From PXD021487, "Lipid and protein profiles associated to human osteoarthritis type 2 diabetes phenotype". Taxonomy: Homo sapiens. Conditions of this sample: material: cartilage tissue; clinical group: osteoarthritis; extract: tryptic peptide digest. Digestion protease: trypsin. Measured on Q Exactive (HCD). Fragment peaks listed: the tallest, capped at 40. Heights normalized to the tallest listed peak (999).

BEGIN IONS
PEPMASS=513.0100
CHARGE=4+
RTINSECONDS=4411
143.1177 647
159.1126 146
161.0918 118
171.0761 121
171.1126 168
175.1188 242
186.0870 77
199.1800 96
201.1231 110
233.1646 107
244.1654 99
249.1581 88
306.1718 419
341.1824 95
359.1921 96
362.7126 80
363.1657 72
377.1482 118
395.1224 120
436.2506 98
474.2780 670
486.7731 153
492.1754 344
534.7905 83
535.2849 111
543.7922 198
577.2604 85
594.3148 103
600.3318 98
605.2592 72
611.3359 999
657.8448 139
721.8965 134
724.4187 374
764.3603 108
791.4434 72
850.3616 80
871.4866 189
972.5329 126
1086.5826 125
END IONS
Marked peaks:
175.1188  y1
474.2780  y4
611.3359  y5
306.1718  y5²⁺
724.4187  y6
362.7126  y6²⁺
871.4866  y7
436.2506  y7²⁺
972.5329  y8
486.7731  y8²⁺
1086.5826  y9
543.7922  y9²⁺
600.3318  y10²⁺
657.8448  y11²⁺
721.8965  y12²⁺
171.1126  b2
359.1921  b4
850.3616  b8
594.3148  y5-NH3
534.7905  y9-H2O²⁺
535.2849  y9-NH3²⁺
341.1824  b4-H2O
143.1177  a2
244.1654  a3
363.1657  int. NTF
377.1482  int. PC[+47.9847]K
395.1224  int. C[+47.9847]KD
492.1754  int. PC[+47.9847]KD
605.2592  int. PC[+47.9847]KDI
Candidate: GLTSPC[+47.9847]KDINTFIHGNKR (fairly confident)
PTMs: trioxidation on C6
Molecular formula: C86H141N27O29S
Intensity explained: 85%
Protein: Angiogenin (ANG, P03950)
Observed mass: 2048.011 Da
Order taken from the database: G1-L2, T3-S4, P5-C6, G15-K17